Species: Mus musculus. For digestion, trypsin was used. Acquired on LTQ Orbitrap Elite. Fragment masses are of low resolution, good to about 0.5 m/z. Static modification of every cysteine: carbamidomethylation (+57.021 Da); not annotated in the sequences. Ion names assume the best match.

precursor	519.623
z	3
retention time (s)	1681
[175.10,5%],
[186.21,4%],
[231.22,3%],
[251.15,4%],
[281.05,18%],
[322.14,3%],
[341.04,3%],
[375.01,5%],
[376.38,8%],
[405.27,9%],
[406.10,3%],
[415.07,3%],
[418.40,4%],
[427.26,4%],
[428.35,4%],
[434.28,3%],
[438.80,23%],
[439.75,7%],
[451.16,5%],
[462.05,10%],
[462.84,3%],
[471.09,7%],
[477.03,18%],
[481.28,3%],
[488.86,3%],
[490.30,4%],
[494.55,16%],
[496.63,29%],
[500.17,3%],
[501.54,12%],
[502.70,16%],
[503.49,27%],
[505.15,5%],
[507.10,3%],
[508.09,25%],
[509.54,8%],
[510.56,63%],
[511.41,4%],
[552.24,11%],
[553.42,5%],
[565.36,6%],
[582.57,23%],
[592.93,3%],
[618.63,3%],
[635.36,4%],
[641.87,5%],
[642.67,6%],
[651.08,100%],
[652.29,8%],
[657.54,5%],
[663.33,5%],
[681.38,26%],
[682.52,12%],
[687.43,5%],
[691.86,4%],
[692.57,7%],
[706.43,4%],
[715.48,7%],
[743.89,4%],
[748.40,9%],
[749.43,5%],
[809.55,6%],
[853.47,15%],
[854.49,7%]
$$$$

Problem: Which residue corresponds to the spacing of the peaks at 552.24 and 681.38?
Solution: Observed difference: 129.14. Matching residue: glutamate (E). Residue mass: 129.04.

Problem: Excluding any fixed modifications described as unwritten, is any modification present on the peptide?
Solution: None.

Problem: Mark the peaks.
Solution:
mz,ion
175.10,y1 +R
451.16,y3 +FE
552.24,y4 +T
681.38,y5 +E
405.27,y6++ +K
462.05,y7++ +L
582.57,y9++ +LQ
651.08,y10++ +H
477.03,y11+++ +K
635.36,b6
748.40,b7 +L
438.80,b8++ +K
503.49,b9++ +E
691.86,b12++ +TFE
663.33,y5-H2O
494.55,b9-H2O++
553.42,y4 M+1
682.52,y5 M+1
749.43,b7 M+1

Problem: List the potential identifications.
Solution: AGKHLQLKETFER (confidence 0.99)

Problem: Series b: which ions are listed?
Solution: b6, b7, b8, b9 and b12.